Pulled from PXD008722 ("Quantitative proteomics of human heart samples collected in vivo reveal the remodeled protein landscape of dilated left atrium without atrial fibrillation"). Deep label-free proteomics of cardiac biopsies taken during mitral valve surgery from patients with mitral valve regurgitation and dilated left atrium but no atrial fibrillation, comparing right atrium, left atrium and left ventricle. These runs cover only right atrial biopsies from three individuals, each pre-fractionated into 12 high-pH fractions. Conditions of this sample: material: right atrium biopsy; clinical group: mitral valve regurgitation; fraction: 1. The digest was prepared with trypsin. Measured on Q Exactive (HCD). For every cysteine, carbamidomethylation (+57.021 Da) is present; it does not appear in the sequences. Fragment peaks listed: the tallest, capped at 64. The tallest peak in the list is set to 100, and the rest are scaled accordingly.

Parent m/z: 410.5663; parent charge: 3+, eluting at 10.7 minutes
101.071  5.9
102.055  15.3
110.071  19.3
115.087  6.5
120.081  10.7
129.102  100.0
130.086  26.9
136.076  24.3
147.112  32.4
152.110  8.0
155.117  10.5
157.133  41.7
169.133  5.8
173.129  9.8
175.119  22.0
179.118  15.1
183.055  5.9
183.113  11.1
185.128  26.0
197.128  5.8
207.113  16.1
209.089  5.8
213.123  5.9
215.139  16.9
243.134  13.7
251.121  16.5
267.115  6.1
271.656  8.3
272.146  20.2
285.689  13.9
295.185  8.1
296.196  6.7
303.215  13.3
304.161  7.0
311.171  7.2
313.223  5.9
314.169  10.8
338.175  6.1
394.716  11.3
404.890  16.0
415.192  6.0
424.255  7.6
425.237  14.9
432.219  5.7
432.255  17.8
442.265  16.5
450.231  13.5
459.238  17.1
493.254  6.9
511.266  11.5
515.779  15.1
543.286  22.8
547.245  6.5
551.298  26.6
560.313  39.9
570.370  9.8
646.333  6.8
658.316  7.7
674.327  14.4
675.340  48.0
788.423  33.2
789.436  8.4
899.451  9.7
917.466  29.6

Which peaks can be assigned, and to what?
{"129.102": "y1-H2O", "675.340": "y5", "157.133": "internal AL-CO", "560.313": "y4", "788.423": "y6", "147.112": "y1", "917.466": "y7", "130.086": "y1-NH3", "551.298": "y9^2", "185.128": "internal AL", "543.286": "y4-NH3", "272.146": "y4-NH3^2", "432.255": "y3", "459.238": "y7^2", "215.139": "internal LE-CO", "442.265": "b4", "404.890": "precursor-NH3^3", "102.055": "E immonium", "515.779": "y8^2", "425.237": "b4-NH3", "243.134": "internal LE", "450.231": "y7-H2O^2", "303.215": "y2", "394.716": "y6^2", "183.113": "b2-NH3", "314.169": "internal ALE", "899.451": "y7-H2O", "271.656": "y4-H2O^2", "152.110": "y2^2", "658.316": "y5-NH3", "424.255": "b4-H2O", "296.196": "b3-NH3", "338.175": "y5^2", "313.223": "b3", "213.123": "b4-NH3^2", "101.071": "Q immonium"}

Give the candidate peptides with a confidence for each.
KALELDQERK 0.99

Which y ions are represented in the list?
y1, y2, y3, y4, y5, y6, y7, y8 and y9.